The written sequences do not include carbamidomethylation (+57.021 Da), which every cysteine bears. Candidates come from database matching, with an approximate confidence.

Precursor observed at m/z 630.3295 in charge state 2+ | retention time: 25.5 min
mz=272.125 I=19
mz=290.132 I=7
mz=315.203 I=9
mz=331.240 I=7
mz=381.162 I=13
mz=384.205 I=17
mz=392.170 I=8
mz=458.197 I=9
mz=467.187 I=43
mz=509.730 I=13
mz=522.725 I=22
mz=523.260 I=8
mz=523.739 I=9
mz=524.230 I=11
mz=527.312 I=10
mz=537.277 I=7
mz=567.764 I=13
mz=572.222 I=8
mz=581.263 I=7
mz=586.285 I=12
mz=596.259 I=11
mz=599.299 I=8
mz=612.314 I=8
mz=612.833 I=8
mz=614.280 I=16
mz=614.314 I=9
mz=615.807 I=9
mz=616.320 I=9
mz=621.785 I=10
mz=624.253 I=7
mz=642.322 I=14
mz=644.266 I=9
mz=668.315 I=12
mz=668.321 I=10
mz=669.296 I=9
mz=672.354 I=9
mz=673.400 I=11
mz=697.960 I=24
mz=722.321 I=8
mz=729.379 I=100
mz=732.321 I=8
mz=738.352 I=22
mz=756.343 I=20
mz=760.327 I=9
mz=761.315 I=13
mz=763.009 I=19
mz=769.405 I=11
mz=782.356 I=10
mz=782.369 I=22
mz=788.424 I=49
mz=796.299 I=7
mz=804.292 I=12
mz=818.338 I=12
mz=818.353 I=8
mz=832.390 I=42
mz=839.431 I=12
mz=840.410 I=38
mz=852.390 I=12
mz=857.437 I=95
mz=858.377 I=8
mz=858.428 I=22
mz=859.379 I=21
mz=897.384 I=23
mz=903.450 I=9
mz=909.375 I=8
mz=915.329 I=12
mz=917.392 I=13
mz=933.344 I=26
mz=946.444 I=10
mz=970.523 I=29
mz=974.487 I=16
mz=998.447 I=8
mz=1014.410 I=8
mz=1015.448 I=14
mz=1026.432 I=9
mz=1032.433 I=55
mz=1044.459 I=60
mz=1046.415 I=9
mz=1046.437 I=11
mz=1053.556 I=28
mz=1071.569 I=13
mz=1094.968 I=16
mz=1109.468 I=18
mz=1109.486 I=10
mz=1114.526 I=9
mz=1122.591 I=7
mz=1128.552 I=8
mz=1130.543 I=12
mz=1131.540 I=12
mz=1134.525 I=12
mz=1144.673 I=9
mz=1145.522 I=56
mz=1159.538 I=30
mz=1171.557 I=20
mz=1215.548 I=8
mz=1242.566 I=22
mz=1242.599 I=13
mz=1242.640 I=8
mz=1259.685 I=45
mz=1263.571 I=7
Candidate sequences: {"TSTIQGEDIAPK": 0.99}
Mods: none
Theoretical neutral mass: 1258.6405 Da
Mass error: +3.1 ppm
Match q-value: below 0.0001
Neutral mass: 1258.644 Da
Order taken from the database: T1-S2, E7-I9, A10-K12
What each peak is:
- y7+, 729.379
- y8+, 857.437
- y8-NH3+, 840.410
- y9+, 970.523
- y10-H2O+, 1053.556
- b3-H2O+, 272.125
- y10+, 1071.569
- y8-H2O+, 839.431
- y6+, 672.354
- y3+, 315.203
- b3+, 290.132

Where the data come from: Origin (species): Chryseobacterium nematophagum. The sample: material: culture supernatant (secreted proteins); time: overnight culture; extract: TCA precipitation. Proteolysis was carried out with trypsin. The peptides were measured on timsTOF HT.